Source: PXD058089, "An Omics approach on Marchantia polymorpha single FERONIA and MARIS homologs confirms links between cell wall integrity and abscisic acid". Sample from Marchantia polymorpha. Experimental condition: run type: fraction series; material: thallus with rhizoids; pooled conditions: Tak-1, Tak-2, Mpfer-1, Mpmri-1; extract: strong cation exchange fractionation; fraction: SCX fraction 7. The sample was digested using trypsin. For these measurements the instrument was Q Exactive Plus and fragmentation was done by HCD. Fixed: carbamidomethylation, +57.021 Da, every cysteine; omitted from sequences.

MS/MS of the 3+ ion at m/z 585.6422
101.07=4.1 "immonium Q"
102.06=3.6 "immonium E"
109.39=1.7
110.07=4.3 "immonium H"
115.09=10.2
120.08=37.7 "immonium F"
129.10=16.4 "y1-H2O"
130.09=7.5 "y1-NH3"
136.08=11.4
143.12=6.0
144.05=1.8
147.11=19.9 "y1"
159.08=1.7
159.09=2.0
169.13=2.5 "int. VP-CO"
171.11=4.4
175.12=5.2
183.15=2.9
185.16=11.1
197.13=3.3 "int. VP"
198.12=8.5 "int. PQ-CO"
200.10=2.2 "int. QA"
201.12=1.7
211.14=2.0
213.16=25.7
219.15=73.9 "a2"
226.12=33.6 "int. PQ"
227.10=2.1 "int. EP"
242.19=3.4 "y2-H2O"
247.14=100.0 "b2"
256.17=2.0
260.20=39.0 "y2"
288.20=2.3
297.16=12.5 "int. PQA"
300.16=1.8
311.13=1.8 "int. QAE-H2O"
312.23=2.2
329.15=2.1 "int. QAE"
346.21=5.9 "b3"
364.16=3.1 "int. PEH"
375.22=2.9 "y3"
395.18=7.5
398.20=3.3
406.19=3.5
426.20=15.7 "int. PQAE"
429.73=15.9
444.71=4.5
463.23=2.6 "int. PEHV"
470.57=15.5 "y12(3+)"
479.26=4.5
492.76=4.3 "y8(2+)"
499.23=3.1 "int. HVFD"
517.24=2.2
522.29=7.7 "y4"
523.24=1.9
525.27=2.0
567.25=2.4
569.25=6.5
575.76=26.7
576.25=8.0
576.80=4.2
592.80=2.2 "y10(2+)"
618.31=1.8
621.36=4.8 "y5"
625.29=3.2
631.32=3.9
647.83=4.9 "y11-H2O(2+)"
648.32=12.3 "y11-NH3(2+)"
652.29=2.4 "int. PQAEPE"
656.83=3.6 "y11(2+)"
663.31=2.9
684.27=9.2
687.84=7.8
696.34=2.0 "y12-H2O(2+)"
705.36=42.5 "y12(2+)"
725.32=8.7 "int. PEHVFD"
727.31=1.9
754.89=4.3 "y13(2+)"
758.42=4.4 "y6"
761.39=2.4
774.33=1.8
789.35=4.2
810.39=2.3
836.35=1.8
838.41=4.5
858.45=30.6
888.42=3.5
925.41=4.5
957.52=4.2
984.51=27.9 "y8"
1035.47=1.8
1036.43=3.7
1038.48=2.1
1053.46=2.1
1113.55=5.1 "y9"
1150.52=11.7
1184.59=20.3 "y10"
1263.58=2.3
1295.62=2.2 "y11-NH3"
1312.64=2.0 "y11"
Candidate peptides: {"VFVPQAEPEHVFDIK": "99%"}
Chemical formula: C83H123N19O23 | Calculated mass: 1753.9039 Da | Mass error: +0.5 ppm | Backbone bonds with an ion: 12 of 14 | Measured neutral mass: 1753.905 Da | Order taken from the database: V1-F2, P8-E9